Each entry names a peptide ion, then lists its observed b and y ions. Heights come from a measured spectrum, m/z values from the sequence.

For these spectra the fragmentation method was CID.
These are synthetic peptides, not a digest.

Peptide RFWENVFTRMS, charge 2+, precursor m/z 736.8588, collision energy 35
304.18 1 b2
393.19 2 y3
490.26 5 b3
492.23 2 y8(2+)
494.24 4 y4
540.77 3 b8(2+)
585.27 2 y9(2+)
619.30 100 b4
641.31 5 y5
658.81 1 y10(2+)
684.34 31 b10(2+)
832.41 17 b6
854.42 26 y7
979.48 16 b7
983.46 5 y8
1080.53 9 b8
1169.54 11 y9
1316.61 11 y10

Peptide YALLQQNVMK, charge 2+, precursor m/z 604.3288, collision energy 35
235.11 31 b2
278.15 14 y2
310.17 3 y5(2+)
348.19 42 b3
374.19 4 y6(2+)
377.22 7 y3
430.74 4 y7(2+)
461.28 21 b4
487.28 46 y8(2+)
491.26 23 y4
522.80 6 y9(2+)
589.33 19 b5
619.32 38 y5
717.39 11 b6
747.38 100 y6
831.44 3 b7
860.47 72 y7
930.50 17 b8
973.55 49 y8
1044.59 8 y9
1061.54 18 b9

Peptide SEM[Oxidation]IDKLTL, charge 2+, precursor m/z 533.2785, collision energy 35
217.08 10 b2
233.15 38 y2
346.23 5 y3
364.12 14 b3
417.21 7 b7(2+)
425.24 38 y7(2+)
467.73 100 b8(2+)
474.33 8 y4
477.20 25 b4
489.76 3 y8(2+)
589.36 23 y5
592.23 14 b5
702.44 29 y6
720.32 13 b6
833.41 64 b7
849.48 30 y7
934.46 59 b8

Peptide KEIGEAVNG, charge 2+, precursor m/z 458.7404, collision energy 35
190.08 39 y2
214.63 3 b4(2+)
258.14 2 b2
279.15 1 b5(2+)
289.15 6 y3
360.19 36 y4
364.20 30 b7(2+)
371.23 21 b3
421.22 100 b8(2+)
428.25 9 b4
489.23 2 y5
546.25 16 y6
557.29 49 b5
628.33 27 b6
659.34 6 y7
727.40 80 b7
788.38 3 y8

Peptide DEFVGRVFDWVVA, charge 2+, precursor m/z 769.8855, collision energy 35
288.19 2 y3
392.15 1 b3
474.27 2 y4
491.21 1 b4
589.30 3 y5
626.29 28 b10(2+)
647.85 2 y11(2+)
675.83 85 b11(2+)
704.34 3 b6
712.37 11 y12(2+)
725.36 100 b12(2+)
736.37 2 y6
803.40 4 b7
950.47 9 b8
1048.56 2 y9
1065.50 7 b9
1147.63 1 y10
1251.58 15 b10
1350.65 25 b11

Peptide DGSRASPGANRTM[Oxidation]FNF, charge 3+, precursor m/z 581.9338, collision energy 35
166.09 1 y1
280.13 3 y2
364.67 1 b8(2+)
400.19 5 b9(2+)
427.20 4 y3
457.21 2 b10(2+)
473.22 1 y7(2+)
508.73 4 y8(2+)
535.26 13 b11(2+)
537.25 3 y9(2+)
574.26 1 b6
585.78 2 b12(2+)
659.30 20 b13(2+)
664.81 1 y12(2+)
675.28 3 y5
728.33 1 b8
732.84 28 b14(2+)
742.86 1 y13(2+)
789.86 100 b15(2+)
799.37 3 b9

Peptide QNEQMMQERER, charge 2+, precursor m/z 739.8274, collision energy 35
304.16 17 y2
372.15 11 b3
460.26 50 y3
490.23 11 y7(2+)
554.26 100 y8(2+)
589.31 11 y4
618.78 28 y9(2+)
631.25 11 b5
652.77 22 b10(2+)
675.80 33 y10(2+)
717.36 22 y5
848.40 11 y6
1019.39 6 b8
1175.49 6 b9
1304.54 33 b10

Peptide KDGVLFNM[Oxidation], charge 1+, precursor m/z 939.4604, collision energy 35
280.10 6 y2
400.22 11 b4
427.16 15 y3
513.30 51 b5
540.25 40 y4
639.32 11 y5
660.37 100 b6
696.34 6 y6
774.41 72 b7
811.37 14 y7

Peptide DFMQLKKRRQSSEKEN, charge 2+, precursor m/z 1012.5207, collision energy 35
817.93 13 b13(2+)
881.97 11 b14(2+)
891.48 2 b7
946.49 100 b15(2+)
955.01 45 y15(2+)
977.46 5 y8
1203.68 1 b9

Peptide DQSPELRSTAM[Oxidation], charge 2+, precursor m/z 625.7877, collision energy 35
237.09 10 y2
244.09 33 b2
331.12 24 b3
338.14 2 y3
412.20 1 y7(2+)
425.17 9 y4
428.18 2 b4
460.73 29 y8(2+)
504.24 30 y9(2+)
507.75 2 b9(2+)
543.26 7 b10(2+)
557.22 6 b5
568.27 13 y10(2+)
581.27 25 y5
670.30 9 b6
694.36 11 y6
823.40 8 y7
826.41 15 b7
913.44 5 b8
920.45 100 y8
1007.48 52 y9
1014.49 19 b9
1085.52 33 b10

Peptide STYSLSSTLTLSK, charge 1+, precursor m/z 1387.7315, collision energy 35
439.18 3 b4
448.28 32 y4
552.27 11 b5
561.36 49 y5
639.30 19 b6
662.41 58 y6
726.33 12 b7
749.44 81 y7
827.38 22 b8
836.47 100 y8
940.46 22 b9
949.56 35 y9
1036.59 78 y10
1041.51 31 b10
1154.59 30 b11
1199.65 57 y11
1241.63 24 b12
1300.70 3 y12

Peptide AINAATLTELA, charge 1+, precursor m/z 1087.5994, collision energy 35
542.29 3 b6
647.36 3 y6
655.38 13 b7
756.43 9 b8
789.44 1 y8
885.47 45 b9
903.48 2 y9
998.55 100 b10
1016.56 1 y10